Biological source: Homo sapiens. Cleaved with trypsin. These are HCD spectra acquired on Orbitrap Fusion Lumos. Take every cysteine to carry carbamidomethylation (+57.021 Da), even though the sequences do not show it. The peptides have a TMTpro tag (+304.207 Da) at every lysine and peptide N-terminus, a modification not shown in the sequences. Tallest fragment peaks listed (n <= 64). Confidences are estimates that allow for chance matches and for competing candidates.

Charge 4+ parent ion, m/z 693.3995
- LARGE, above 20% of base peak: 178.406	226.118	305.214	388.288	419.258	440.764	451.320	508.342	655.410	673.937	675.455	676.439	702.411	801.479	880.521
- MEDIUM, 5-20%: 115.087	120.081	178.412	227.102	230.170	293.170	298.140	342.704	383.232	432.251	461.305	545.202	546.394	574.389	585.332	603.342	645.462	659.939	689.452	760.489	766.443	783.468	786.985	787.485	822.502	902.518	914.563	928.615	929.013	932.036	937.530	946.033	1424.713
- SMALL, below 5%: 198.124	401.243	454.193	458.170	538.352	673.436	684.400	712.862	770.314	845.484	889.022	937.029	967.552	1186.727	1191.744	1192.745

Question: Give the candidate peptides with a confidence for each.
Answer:
1. NPSVVIKPEACSPQFGK: confident

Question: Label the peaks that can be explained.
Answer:
* 120.08 = F immonium
* 198.12 = internal PQ-CO
* 226.12 = internal PQ
* 227.10 = internal PE
* 298.14 = internal PEA
* 305.21 = intact tag
* 419.26 = b1
* 432.25 = y5-NH3^2+
* 440.76 = y5^2+
* 451.32 = y1
* 458.17 = internal PEAC
* 508.34 = y2
* 545.20 = internal PEACS
* 546.39 = internal IK
* 585.33 = b3-H2O
* 603.34 = b3
* 645.46 = internal VIK
* 655.41 = y3
* 673.94 = b7^2+
* 684.40 = b4-H2O
* 702.41 = b4
* 712.86 = y10^2+
* 766.44 = y4-NH3
* 783.47 = y4
* 786.99 = b9^2+
* 787.49 = b9^2+ isotope
* 801.48 = b5
* 822.50 = b10^2+
* 880.52 = y5
* 902.52 = b11^2+
* 914.56 = b6
* 928.62 = internal PSVVIK
* 929.01 = y11^2+
* 937.03 = b12-H2O^2+
* 937.53 = b12-H2O^2+ isotope
* 946.03 = b12^2+
* 967.55 = y6
* 1424.71 = y10

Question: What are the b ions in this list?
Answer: b1, b3, b4, b5, b6, b7, b9, b10, b11 and b12.

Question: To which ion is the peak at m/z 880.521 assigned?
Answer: For m/z 880.521, the assignment is y5: the last 5 residues (PQFGK), charge 1+.